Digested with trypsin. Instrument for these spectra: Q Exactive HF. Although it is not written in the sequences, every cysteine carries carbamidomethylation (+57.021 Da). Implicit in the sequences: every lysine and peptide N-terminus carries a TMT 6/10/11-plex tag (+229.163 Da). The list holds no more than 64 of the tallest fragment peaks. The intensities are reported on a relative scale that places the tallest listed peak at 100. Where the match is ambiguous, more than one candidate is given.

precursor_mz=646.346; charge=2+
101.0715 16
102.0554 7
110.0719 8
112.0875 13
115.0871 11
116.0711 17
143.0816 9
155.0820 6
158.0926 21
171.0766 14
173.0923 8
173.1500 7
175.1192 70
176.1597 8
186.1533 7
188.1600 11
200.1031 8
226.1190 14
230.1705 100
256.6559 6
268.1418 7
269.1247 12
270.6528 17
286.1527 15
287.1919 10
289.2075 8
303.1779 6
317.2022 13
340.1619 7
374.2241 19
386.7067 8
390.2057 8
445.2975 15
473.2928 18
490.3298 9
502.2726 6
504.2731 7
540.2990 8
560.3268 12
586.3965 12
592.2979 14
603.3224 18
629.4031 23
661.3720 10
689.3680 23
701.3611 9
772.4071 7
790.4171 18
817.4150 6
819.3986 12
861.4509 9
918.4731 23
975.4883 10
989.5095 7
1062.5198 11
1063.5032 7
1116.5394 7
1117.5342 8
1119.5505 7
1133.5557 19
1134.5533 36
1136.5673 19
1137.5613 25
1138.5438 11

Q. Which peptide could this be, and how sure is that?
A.
1. SGVSETAGAQR: 0.99

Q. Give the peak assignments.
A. 175.1192 is y1+ +R, 303.1779 is y2+ +Q, 502.2726 is y5+ +AGA, 603.3224 is y6+ +T, 819.3986 is y8+ +SE, 975.4883 is y10+ +GV, 317.2022 is b1+ +S, 374.2241 is b2+ +G, 473.2928 is b3+ +V, 560.3268 is b4+ +S, 689.3680 is b5+ +E, 790.4171 is b6+ +T, 861.4509 is b7+ +A, 918.4731 is b8+ +G, 989.5095 is b9+ +A, 158.0926 is y1-NH3+, 286.1527 is y2-NH3+, 772.4071 is b6-H2O+, 289.2075 is a1+, 445.2975 is a3+, 661.3720 is a5+, 200.1031 is internal AGA, 101.0715 is imm(Q), 102.0554 is imm(E), 112.0875 is imm(R-NH3), 230.1705 is whole tag

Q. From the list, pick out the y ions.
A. y1, y2, y5, y6, y8 and y10.

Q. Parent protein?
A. Synaptopodin-2 (Synpo2, Q91YE8), residues 563 to 573.

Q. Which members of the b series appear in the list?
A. b1, b2, b3, b4, b5, b6, b7, b8 and b9.